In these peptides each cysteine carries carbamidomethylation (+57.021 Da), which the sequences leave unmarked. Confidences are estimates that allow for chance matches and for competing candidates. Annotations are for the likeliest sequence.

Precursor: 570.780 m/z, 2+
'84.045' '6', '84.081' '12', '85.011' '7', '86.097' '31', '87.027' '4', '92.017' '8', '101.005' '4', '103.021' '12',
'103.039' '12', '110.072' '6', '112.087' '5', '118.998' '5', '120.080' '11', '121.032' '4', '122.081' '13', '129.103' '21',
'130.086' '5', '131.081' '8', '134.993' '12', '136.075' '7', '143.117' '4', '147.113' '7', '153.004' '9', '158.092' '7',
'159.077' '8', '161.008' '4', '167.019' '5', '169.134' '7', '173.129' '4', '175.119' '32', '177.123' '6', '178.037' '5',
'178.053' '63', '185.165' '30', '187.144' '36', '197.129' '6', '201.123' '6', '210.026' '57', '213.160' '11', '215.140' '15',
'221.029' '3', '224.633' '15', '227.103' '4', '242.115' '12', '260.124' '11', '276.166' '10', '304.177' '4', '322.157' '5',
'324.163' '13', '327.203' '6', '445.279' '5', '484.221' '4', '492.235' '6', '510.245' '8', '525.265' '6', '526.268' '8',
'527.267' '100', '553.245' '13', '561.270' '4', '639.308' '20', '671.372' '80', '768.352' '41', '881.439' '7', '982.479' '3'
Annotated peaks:
* 84.045 = imm. E-H2O
* 86.097 = imm. L/I
* 112.087 = imm. R-NH3
* 120.080 = imm. F
* 131.081 = a2+
* 158.092 = y1-NH3+
* 159.077 = b2+
* 175.119 = y1+
* 242.115 = b3-H2O+
* 260.124 = b3+
* 276.166 = y2+
* 492.235 = y4+
* 527.267 = y9++
* 639.308 = y5+
* 768.352 = y6+
* 881.439 = y7+
* 982.479 = y8+
Peptide call: SATIEFSETR - firm, 99%
Modifications: none; Calculated mass: 1139.5459 Da; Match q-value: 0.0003; From protein: 3-hydroxy-3-methylglutaryl-coenzyme A reductase 2 (HMG2, P12684); Location: 546-555; Taxon: Saccharomyces cerevisiae

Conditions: Organisms in this study: Chlamydomonas reinhardtii and Saccharomyces cerevisiae. Sample conditions: material: cell lysate; medium: full medium with 2% glucose; extract: GFP-Trap co-immunoprecipitation, on-bead tryptic digest. The digestion used trypsin. Instrument used: Q Exactive HF. Fragments with a clear isotope pattern were recalculated as singly charged ions.